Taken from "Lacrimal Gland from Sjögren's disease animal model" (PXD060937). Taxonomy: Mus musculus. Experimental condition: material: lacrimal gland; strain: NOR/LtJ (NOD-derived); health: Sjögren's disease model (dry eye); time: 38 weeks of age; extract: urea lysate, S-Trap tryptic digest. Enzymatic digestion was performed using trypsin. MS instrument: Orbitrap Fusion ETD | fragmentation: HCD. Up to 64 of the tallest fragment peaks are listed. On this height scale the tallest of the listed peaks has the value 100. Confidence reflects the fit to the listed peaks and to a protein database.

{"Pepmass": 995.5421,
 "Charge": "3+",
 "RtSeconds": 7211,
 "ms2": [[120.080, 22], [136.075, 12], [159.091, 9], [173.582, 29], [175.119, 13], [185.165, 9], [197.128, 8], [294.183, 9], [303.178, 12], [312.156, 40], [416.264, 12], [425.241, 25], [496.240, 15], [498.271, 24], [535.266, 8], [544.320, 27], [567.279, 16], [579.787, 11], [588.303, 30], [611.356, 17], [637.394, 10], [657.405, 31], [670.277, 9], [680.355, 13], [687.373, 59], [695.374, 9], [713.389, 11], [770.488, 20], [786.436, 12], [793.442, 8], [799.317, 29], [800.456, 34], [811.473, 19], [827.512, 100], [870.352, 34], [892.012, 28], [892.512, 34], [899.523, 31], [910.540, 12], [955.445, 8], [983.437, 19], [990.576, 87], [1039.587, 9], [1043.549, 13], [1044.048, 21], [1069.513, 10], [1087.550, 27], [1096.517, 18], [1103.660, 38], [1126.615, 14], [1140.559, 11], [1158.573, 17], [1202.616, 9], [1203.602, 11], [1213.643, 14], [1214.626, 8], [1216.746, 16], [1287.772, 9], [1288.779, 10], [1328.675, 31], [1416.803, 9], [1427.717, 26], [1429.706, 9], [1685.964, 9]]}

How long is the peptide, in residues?
Its length is 27 residues.

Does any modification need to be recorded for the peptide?
Yes, the peptide is modified: methylthio (MMTS) blocking on C11.

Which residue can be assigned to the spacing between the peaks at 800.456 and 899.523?
Gap 99.067: valine (V), residue mass 99.068.

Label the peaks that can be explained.
| m/z | ion |
|---|---|
| 175.119 | y1+ +R |
| 303.178 | y2+ +Q |
| 416.264 | y3+ +L |
| 544.320 | y4+ +Q |
| 657.405 | y5+ +L |
| 770.488 | y6+ +I |
| 827.512 | y7+ +G |
| 990.576 | y8+ +Y |
| 1103.660 | y9+ +L |
| 1216.746 | y10+ +L |
| 1287.772 | y11+ +A |
| 1685.964 | y15+ |
| 892.012 | y16++ +P |
| 1043.549 | y19++ +PGC[Methylthio] |
| 637.394 | b6+ |
| 800.456 | b7+ +Y |
| 899.523 | b8+ +V |
| 185.165 | a2+ |
| 197.128 | internal VP |
| 312.156 | internal PVD |
| 425.241 | internal PVDI |
| 496.240 | internal PPTAE |
| 567.279 | internal PPTAEA |
| 588.303 | internal PVDIY |
| 687.373 | internal PVDIYV |
| 136.075 | imm. Y |
| 892.512 | y16++ iso1 |
| 1044.048 | y19++ iso1 |
| 1288.779 | y11+ iso1 |

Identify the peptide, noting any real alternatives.
IVPVDIYVPGC[Methylthio]PPTAEALLYGILQLQR (confidence 0.99)
Likely also present: TGPAATTLSDTAAAESLVDSSEVTVIGFFK/3 at m/z 995.84, with y2+ 294.183, y4+ 498.271, y5+ 611.356, b8+ 713.389, y7+ 811.473, y8+ 910.540, y9+ 1039.587, y10+ 1126.615, b13+ 1158.573, y11+ 1213.643, y12+ 1328.675